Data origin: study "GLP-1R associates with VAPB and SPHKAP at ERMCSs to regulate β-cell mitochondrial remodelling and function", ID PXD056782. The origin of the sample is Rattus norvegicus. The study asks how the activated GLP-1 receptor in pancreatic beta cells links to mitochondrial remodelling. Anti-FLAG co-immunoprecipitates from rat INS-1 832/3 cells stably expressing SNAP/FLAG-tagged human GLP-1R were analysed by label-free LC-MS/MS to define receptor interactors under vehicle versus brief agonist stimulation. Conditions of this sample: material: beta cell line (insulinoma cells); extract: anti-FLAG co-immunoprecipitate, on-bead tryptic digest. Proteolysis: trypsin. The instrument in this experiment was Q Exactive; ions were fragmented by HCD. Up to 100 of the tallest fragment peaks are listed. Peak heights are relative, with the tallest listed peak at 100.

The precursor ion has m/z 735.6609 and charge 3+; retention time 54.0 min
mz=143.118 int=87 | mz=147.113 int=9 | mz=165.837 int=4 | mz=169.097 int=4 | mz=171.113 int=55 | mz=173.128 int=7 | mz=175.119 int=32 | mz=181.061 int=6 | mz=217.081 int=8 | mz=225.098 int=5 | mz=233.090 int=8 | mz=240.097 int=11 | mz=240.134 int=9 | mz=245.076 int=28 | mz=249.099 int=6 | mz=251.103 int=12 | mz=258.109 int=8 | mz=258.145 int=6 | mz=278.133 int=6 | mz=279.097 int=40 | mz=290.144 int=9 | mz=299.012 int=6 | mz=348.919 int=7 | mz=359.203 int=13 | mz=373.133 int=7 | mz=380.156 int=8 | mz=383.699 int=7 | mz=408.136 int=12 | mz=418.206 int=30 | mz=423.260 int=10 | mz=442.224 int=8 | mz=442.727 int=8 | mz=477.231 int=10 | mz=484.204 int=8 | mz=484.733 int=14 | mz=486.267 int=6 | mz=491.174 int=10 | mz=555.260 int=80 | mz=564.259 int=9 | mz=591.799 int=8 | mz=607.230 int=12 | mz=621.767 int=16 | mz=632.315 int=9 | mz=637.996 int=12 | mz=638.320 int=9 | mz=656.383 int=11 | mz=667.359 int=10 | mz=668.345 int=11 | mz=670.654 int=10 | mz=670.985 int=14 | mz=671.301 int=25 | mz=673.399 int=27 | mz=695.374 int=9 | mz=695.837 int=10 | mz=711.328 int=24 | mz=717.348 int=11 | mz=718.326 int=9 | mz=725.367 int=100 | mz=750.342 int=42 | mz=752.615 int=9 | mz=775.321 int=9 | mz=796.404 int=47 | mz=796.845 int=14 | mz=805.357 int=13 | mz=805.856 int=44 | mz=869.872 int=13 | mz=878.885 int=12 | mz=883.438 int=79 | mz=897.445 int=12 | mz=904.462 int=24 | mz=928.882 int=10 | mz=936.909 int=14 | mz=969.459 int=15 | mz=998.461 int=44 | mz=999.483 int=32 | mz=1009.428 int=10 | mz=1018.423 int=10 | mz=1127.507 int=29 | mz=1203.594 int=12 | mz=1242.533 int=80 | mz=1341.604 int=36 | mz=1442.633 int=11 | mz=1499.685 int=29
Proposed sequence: AVYDEQGTVDEDSAGLHQDR
Confidence: 0.99
Formula: C90H137N27O38 | Share of listed intensity explained: 68% | Cleavages seen: 16 of 19 | Protein match: DnaJ heat shock protein family (Hsp40) member C9 (Dnajc9, A0ABK0KXH0) | Position in protein: 76-95 | Species: Rattus norvegicus | Observed mass: 2203.961 Da
Fragment assignments: 175.119 (y1+); 290.144 (y2+); 418.206 (y3+); 555.260 (y4+); 278.133 (y4++); 668.345 (y5+); 725.367 (y6+); 796.404 (y7+); 883.438 (y8+); 442.224 (y8++); 998.461 (y9+); 1127.507 (y10+); 564.259 (y10++); 1242.533 (y11+); 621.767 (y11++); 1341.604 (y12+); 671.301 (y12++); 1442.633 (y13+); 1499.685 (y14+); 750.342 (y14++); 878.885 (y16++); 171.113 (b2+); 805.357 (y15-H2O++); 805.856 (y15-NH3++); 869.872 (y16-H2O++); 1009.428 (y18-NH3++); 143.118 (a2+); 217.081 (internal-DE-CO); 240.097 (internal-EQ-H2O); 240.134 (internal-GTV-H2O); 245.076 (internal-DE); 251.103 (internal-YD-CO); 258.109 (internal-EQ); 258.145 (internal-GTV); 279.097 (internal-YD); 373.133 (internal-DEQ); 442.727 (y8++ 13C)